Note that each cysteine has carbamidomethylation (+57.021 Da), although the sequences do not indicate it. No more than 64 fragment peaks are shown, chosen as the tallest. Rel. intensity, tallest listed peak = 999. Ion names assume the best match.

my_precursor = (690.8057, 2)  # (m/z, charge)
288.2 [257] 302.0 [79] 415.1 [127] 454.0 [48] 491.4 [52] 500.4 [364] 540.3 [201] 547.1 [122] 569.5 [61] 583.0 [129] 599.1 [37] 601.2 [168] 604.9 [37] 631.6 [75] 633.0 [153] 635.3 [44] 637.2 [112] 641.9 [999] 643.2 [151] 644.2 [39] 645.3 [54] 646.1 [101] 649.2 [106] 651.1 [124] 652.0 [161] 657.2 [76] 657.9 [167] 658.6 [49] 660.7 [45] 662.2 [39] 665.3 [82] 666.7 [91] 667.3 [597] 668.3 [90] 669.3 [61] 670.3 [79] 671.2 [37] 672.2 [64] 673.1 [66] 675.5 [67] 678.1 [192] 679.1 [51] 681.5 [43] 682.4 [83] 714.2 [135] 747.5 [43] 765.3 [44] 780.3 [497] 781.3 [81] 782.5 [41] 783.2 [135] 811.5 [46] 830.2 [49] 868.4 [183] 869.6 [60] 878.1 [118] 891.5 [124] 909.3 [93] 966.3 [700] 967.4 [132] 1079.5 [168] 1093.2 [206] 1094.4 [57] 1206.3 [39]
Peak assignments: 288.2 -> y_2, 302.0 -> b_3, 415.1 -> b_4, 454.0 -> b_5-H2O, 491.4 -> y_9-H3PO4++, 500.4 -> y_4, 540.3 -> y_9++, 569.5 -> y_5-H3PO4, 583.0 -> b_6-H2O, 601.2 -> b_6, 604.9 -> y_10++, 641.9 -> parent-H3PO4++, 649.2 -> y_5-H2O, 667.3 -> y_5, 668.3 -> y_5 isotope, 714.2 -> b_7, 780.3 -> y_6, 781.3 -> y_6 isotope, 783.2 -> b_8-H3PO4, 811.5 -> y_7-H3PO4, 868.4 -> y_8-H3PO4, 869.6 -> y_8-H3PO4 isotope, 909.3 -> y_7, 966.3 -> y_8, 967.4 -> y_8 isotope, 1079.5 -> y_9, 1093.2 -> b_10, 1206.3 -> b_11
Best candidate: DGELGELS(ph)PDIR
Conf.: very high
Share of listed intensity explained: 66%; Backbone bonds with an ion: 9 of 11; Precursor neutral mass: 1379.597 Da; Residues whose order the peaks leave open: D1-G2, P9-D10

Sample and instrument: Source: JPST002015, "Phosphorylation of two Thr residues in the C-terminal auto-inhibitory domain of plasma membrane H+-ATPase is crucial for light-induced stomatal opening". Species of origin: Arabidopsis thaliana. The sample: material: guard cell protoplasts; extract: phosphopeptides (HAMMOC enrichment). The digesting enzyme was trypsin. Acquired on LTQ Orbitrap. Fragments were measured at unit resolution, so match them within 0.5 m/z.